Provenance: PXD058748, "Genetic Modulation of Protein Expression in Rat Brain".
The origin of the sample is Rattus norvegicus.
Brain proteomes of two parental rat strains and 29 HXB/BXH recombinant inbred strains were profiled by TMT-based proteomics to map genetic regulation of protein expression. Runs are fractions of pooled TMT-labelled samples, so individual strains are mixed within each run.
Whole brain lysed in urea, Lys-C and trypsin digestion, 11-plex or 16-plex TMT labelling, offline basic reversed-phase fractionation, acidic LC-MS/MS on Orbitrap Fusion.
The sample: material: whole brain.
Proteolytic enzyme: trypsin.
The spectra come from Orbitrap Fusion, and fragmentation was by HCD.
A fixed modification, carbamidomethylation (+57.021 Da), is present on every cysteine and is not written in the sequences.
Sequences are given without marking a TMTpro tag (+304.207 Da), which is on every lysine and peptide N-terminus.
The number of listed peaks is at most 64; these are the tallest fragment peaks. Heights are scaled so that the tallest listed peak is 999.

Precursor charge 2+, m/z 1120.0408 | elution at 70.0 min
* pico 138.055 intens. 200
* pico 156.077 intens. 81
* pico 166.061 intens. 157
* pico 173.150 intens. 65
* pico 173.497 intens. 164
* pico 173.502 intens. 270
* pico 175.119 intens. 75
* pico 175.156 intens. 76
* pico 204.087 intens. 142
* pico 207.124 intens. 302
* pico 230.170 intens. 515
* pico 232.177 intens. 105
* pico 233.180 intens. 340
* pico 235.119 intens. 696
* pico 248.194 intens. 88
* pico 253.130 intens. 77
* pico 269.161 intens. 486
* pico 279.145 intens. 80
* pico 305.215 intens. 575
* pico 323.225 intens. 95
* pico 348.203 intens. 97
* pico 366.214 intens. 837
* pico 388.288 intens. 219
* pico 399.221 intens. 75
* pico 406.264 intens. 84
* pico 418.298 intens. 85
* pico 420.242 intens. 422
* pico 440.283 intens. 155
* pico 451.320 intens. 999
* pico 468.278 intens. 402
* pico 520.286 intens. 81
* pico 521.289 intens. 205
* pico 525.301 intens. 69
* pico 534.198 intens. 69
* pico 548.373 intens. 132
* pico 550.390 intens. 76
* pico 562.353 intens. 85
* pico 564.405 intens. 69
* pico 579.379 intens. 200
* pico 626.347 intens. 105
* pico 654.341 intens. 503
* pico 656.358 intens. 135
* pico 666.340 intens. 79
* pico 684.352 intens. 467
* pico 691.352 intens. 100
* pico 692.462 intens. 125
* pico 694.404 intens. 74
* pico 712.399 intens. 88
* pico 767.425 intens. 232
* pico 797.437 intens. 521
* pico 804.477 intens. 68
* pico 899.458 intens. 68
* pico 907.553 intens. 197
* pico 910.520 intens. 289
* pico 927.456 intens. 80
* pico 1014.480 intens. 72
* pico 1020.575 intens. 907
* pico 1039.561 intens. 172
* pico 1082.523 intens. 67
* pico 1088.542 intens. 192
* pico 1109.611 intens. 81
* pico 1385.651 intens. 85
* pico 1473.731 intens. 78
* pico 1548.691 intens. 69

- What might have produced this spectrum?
  DTYIIECEGVGM(ox)ANPHL
Confidence: firm, 99%

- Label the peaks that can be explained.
  269.161 y2+; 305.215 intact tag; 348.203 y3-H2O+; 366.214 y3+; 420.242 b1+; 521.289 b2+; 656.358 a3+; 666.340 b3-H2O+; 684.352 b3+; 691.352 y7-CH4SO+; 797.437 b4+; 910.520 b5+; 1039.561 b6+; 1385.651 b9+
Probably co-isolated: YGEICGFSDTNLQK, charge 2, m/z 1120.58; its peaks: 451.320 y1+; 525.301 b2+; 579.379 y2+; 654.341 b3+; 692.462 y3+; 767.425 b4+; 907.553 y5+; 927.456 b5+; 1109.611 y7+; 1473.731 y10+; 1548.691 b11+